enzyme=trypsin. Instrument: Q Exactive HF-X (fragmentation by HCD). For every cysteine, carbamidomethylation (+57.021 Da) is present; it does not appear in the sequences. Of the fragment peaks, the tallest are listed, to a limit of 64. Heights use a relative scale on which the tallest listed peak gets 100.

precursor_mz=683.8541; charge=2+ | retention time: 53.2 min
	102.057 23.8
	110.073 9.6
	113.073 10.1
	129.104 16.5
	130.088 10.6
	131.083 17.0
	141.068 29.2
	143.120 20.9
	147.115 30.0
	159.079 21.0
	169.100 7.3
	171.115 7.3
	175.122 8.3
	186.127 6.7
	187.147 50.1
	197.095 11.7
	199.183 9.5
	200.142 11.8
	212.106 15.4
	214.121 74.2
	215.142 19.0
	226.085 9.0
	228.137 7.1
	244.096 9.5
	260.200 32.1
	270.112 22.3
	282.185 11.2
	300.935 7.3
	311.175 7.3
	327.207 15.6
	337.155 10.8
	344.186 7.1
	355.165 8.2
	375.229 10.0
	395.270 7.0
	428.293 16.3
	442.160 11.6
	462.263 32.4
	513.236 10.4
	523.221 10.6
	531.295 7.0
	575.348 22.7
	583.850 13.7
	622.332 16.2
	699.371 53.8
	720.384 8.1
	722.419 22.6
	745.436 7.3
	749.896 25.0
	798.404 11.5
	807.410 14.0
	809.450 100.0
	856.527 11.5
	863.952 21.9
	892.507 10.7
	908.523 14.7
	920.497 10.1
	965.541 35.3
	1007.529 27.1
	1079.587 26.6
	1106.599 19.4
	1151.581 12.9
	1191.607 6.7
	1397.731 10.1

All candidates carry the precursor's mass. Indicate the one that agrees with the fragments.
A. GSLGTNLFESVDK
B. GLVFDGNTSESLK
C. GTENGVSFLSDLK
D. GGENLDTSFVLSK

Answer: C
b and y ion matches: 1 for A, 3 for B, 11 for C and 2 for D.

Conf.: confident, 99%
Fragment matches:
- y1+, 147.115
- y2+, 260.200
- y3+, 375.229
- y4+, 462.263
- y5+, 575.348
- y6+, 722.419
- y7+, 809.450
- y8+, 908.523
- y9+, 965.541
- y10+, 1079.587
- b2+, 159.079
- y1-H2O+, 129.104
- y1-NH3+, 130.088
- y10-H2O++, 531.295
- y11-NH3+, 1191.607
- b2-H2O+, 141.068
- b3-H2O+, 270.112
- b5-NH3+, 442.160
- a2+, 131.083
- E immonium, 102.057